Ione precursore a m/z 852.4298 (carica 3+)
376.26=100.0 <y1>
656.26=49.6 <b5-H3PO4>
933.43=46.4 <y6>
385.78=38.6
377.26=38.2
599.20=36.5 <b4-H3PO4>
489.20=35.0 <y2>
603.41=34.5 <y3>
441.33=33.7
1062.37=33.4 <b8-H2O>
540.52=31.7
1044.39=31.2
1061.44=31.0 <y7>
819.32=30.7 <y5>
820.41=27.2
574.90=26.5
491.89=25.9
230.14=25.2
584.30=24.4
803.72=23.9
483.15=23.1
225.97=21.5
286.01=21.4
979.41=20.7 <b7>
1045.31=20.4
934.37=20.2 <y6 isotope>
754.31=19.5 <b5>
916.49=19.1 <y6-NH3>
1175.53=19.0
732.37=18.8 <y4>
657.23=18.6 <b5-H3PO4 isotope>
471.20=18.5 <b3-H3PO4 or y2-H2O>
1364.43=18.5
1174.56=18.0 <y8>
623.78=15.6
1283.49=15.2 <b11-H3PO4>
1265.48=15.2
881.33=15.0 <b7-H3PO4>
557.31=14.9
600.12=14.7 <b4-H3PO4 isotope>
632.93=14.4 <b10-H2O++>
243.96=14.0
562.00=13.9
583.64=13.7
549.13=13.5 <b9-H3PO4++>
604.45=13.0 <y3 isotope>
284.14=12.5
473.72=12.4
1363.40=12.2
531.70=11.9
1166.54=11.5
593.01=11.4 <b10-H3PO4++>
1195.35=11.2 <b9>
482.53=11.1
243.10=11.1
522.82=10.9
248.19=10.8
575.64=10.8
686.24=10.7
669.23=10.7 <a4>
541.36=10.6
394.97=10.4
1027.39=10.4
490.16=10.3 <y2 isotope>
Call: [TMT6plex]-TAS[Phospho]QGPQTDSVIQNSENIK[TMT6plex]
Confidence: moderate, 65%
Lower-ranked matches: [TMT6plex]-T[Phospho]ASQGPQTDSVIQNSENIK[TMT6plex] (very low, 35%)
Protein match: Rho guanine nucleotide exchange factor 12 (ARHGEF12, Q9NZN5)
Measured neutral mass: 2554.268 Da

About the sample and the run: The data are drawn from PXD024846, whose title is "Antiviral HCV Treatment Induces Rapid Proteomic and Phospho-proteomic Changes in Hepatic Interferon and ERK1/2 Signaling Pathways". Sample from Homo sapiens. Sample details: material: liver biopsy; clinical group: chronic hepatitis C virus infection; treatment: before and after direct-acting antiviral therapy mixed in TMT plex. What were the spectra measured on? Orbitrap Fusion. The fragment scans are low resolution (about ±0.5 m/z).